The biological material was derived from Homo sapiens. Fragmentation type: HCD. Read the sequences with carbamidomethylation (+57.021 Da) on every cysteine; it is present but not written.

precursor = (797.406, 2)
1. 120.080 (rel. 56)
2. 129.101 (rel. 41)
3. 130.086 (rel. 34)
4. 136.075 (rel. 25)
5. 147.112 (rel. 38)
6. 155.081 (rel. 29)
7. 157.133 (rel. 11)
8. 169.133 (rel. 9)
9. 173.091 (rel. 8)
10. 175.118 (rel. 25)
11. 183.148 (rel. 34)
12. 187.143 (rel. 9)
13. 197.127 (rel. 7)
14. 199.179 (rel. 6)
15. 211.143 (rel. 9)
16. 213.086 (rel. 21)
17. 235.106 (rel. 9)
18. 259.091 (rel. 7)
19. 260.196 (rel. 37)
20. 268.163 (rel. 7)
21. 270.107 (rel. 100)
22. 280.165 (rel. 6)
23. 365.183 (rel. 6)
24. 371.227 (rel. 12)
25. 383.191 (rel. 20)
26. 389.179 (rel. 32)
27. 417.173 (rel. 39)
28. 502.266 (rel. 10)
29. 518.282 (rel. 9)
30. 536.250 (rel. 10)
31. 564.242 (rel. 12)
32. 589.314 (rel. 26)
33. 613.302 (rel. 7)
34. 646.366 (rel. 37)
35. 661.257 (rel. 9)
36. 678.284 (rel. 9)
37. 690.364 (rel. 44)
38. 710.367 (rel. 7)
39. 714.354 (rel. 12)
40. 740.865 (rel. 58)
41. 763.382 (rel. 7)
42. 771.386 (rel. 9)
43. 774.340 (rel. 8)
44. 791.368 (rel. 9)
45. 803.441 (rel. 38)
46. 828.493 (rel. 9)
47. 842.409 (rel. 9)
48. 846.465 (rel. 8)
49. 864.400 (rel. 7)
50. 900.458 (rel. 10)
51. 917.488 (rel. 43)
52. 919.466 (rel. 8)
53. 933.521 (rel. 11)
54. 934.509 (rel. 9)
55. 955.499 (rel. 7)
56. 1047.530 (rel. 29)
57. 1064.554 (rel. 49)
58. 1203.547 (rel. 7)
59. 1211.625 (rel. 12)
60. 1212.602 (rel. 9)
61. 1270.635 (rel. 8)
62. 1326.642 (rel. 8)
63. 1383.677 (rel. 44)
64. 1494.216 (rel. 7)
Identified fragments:
147.112 → y1 +K
260.196 → y2 +I
518.282 → y4 +EE
589.314 → y5 +A
690.364 → y6 +T
803.441 → y7 +L
917.488 → y8 +N
1064.554 → y9 +F
1211.625 → y10 +F
1326.642 → y11 +D
1383.677 → y12 +G
740.865 → y13++ +P
211.143 → b2 +LP
268.163 → b3 +G
383.191 → b4 +D
791.368 → b7 +FFN
129.101 → y1-H2O
130.086 → y1-NH3
371.227 → y3-H2O
900.458 → y8-NH3
1047.530 → y9-NH3
365.183 → b4-H2O
774.340 → b7-NH3
183.148 → a2
155.081 → internal PG
173.091 → internal TA
259.091 → internal EE
270.107 → internal PGD
417.173 → internal PGDF
564.242 → internal PGDFF
678.284 → internal PGDFFN
120.080 → imm(F)
Top candidate: LPGDFFNLTAEEIK
Confidence in the match: 99%
Molecular formula: C74H112N16O23
Intensity explained: 71%
Cleavages seen: 12 of 13
Protein match: UBX domain-containing protein 6 (UBXN6, Q9BZV1)
Residues: 288-301
Residues whose order the peaks leave open: none